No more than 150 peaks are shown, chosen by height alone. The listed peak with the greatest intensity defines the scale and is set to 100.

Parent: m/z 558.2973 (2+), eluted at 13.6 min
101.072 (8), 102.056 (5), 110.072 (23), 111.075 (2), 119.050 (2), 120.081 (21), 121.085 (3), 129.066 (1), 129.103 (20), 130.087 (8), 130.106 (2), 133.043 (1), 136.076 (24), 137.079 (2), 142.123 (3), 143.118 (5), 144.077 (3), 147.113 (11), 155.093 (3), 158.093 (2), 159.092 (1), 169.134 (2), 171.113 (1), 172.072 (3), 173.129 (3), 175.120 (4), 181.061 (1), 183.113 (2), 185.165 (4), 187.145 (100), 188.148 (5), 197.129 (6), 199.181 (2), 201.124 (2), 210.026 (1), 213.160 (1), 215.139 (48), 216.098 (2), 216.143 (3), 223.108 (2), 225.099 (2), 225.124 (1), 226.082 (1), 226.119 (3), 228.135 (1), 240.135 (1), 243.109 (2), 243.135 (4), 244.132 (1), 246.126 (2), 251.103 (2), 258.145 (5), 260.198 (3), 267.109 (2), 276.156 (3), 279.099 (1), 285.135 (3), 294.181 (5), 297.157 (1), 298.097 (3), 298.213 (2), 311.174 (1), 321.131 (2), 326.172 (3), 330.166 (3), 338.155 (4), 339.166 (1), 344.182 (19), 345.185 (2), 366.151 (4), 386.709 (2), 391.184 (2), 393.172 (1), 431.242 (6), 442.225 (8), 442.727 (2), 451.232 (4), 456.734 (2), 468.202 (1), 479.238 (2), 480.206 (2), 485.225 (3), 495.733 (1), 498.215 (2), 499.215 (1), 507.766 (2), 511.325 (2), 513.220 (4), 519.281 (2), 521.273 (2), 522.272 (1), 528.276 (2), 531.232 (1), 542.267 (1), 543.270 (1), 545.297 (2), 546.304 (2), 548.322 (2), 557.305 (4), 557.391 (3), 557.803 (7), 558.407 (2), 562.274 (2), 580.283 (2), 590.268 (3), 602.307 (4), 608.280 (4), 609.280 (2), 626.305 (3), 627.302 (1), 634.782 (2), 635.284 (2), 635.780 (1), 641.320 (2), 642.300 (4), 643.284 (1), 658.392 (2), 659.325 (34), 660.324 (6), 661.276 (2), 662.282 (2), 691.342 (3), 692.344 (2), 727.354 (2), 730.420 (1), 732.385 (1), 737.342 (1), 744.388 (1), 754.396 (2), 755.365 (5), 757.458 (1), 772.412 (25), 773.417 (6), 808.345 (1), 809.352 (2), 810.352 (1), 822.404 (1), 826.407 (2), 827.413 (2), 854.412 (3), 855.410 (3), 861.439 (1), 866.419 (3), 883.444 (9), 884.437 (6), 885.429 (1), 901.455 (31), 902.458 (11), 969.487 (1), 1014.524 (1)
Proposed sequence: TLEIGGNHFK, probability 99%
Matched intensity: 66%
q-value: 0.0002
Observed mass: 1114.580 Da
Order not fixed by the main ion series: G6-N7
Assigned peaks: imm. E at 102.056, imm. H at 110.072, imm. H 13C at 111.075, imm. F at 120.081, imm. F 13C at 121.085, y1-H2O at 129.103, y1-NH3 at 130.087, y1-H2O 13C at 130.106, internal-IG-CO at 143.118, internal-GN-CO at 144.077, y1 at 147.113, internal-IG at 171.113, internal-GN at 172.072, a2 at 187.145, a2 13C at 188.148, b2-H2O at 197.129, b2 at 215.139, b2 13C at 216.143, internal-LE-H2O at 225.124, internal-IGG at 228.135, internal-LE at 243.135, internal-HF at 285.135, y2 at 294.181, b3-H2O at 326.172, y6++ at 330.166, b3 at 344.182, b3 13C at 345.185, internal-GGNH at 366.151, y7++ at 386.709, y3 at 431.242, y8-H2O++ at 442.225, y8-H2O++ 13C at 442.727, y8++ at 451.232, y9++ at 507.766, y5 at 602.307, y6-NH3 at 642.300, y6 at 659.325, y6 13C at 660.324, y7 at 772.412, y7 13C at 773.417, b8 at 822.404, y8-H2O at 883.444, y8-NH3 at 884.437, y8 at 901.455, y8 13C at 902.458, b9 at 969.487, y9 at 1014.524

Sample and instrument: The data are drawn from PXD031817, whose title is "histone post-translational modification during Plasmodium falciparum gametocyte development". The analysed material came from Plasmodium falciparum 3D7. Sample details: strain: 3D7; material: gametocytes; extract: acid-extracted histones, in-gel digest. The protein sample was treated with trypsin for digestion. The data come from Q Exactive Plus.